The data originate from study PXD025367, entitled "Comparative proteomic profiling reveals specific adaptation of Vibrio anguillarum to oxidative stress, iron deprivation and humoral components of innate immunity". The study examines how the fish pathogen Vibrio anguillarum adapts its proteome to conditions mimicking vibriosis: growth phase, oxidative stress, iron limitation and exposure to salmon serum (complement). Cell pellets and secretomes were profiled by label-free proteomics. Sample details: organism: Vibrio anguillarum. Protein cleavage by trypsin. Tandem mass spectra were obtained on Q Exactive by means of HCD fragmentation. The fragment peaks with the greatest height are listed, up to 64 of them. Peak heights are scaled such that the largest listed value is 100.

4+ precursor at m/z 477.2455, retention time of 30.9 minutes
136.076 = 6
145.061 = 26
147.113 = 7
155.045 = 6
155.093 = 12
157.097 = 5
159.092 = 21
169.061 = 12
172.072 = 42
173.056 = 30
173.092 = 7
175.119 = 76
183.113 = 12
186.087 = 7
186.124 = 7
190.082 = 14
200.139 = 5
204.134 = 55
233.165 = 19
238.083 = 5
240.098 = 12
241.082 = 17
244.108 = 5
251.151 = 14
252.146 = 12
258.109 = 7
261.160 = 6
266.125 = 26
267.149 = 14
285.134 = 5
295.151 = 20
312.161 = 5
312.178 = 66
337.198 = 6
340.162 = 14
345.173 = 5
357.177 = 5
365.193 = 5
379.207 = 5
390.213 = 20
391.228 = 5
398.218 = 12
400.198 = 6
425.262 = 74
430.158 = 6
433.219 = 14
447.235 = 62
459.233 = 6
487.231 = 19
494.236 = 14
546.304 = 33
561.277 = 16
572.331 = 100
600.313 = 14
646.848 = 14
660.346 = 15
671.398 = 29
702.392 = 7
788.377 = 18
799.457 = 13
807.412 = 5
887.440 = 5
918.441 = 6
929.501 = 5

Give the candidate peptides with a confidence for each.
1) DGQEAIHQVEQVFIHR 99%

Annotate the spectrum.
- 145.061: a_2
- 155.045: b_2-H2O
- 173.056: b_2
- 175.119: y_1
- 186.087: internal GQ
- 233.165: internal FI-CO
- 240.098: internal QE-H2O
- 251.151: internal IH
- 258.109: internal QE
- 261.160: internal FI
- 266.125: internal HQ
- 295.151: y_2-NH3
- 312.178: y_2
- 357.177: internal QVE
- 365.193: internal HQV
- 379.207: internal IHQ
- 398.218: internal FIH
- 425.262: y_3
- 430.158: b_4
- 494.236: internal HQVE
- 572.331: y_4
- 646.848: y_10^2
- 671.398: y_5
- 799.457: y_6

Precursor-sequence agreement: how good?
Using the theoretical m/z of 477.2446, one obtains an error of +1.9 ppm.